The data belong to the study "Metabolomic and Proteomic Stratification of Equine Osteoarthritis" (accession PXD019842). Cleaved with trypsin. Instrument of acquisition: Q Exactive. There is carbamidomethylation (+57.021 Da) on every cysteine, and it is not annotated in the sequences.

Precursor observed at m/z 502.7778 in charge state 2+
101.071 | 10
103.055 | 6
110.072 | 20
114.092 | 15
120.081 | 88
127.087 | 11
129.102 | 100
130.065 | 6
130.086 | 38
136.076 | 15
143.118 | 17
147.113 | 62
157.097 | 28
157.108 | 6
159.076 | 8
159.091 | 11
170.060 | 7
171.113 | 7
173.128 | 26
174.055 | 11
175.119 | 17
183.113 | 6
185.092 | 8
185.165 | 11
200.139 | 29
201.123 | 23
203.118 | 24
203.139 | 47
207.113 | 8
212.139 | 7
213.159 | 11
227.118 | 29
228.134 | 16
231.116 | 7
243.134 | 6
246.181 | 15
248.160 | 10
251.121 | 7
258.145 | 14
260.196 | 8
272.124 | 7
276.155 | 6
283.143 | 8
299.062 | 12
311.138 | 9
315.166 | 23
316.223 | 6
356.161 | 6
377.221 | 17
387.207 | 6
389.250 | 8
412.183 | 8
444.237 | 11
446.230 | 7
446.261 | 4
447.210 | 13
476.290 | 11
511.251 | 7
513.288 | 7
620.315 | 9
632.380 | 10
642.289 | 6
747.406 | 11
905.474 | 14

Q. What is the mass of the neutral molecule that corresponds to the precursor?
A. (m/z − 1.00728) × 2 = 1003.541 Da.

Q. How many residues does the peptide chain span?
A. 10 residues in total.

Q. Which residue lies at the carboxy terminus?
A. The residue is lysine (K).

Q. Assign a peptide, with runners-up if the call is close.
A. {"VGTDGVVMVK": 0.99}

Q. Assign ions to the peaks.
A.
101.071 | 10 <unassigned>
103.055 | 6 <unassigned>
110.072 | 20 <unassigned>
114.092 | 15 <unassigned>
120.081 | 88 <unassigned>
127.087 | 11 <unassigned>
129.102 | 100 <a2>
130.065 | 6 <unassigned>
130.086 | 38 <y1-NH3>
136.076 | 15 <unassigned>
143.118 | 17 <unassigned>
147.113 | 62 <y1>
157.097 | 28 <b2>
157.108 | 6 <unassigned>
159.076 | 8 <unassigned>
159.091 | 11 <unassigned>
170.060 | 7 <unassigned>
171.113 | 7 <unassigned>
173.128 | 26 <unassigned>
174.055 | 11 <unassigned>
175.119 | 17 <unassigned>
183.113 | 6 <unassigned>
185.092 | 8 <unassigned>
185.165 | 11 <unassigned>
200.139 | 29 <unassigned>
201.123 | 23 <unassigned>
203.118 | 24 <unassigned>
203.139 | 47 <unassigned>
207.113 | 8 <unassigned>
212.139 | 7 <unassigned>
213.159 | 11 <unassigned>
227.118 | 29 <unassigned>
228.134 | 16 <unassigned>
231.116 | 7 <unassigned>
243.134 | 6 <unassigned>
246.181 | 15 <y2>
248.160 | 10 <unassigned>
251.121 | 7 <unassigned>
258.145 | 14 <b3>
260.196 | 8 <unassigned>
272.124 | 7 <int. DGV>
276.155 | 6 <unassigned>
283.143 | 8 <unassigned>
299.062 | 12 <unassigned>
311.138 | 9 <unassigned>
315.166 | 23 <unassigned>
316.223 | 6 <unassigned>
356.161 | 6 <unassigned>
377.221 | 17 <y3>
387.207 | 6 <int. GVVM>
389.250 | 8 <unassigned>
412.183 | 8 <b5-H2O>
444.237 | 11 <y9-H2O²⁺>
446.230 | 7 <unassigned>
446.261 | 4 <unassigned>
447.210 | 13 <unassigned>
476.290 | 11 <y4>
511.251 | 7 <b6-H2O>
513.288 | 7 <unassigned>
620.315 | 9 <unassigned>
632.380 | 10 <y6>
642.289 | 6 <unassigned>
747.406 | 11 <y7>
905.474 | 14 <y9>

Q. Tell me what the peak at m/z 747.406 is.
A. m/z: 747.406 | Ion: y7 | Description: the last 7 residues (DGVVMVK), charge 1+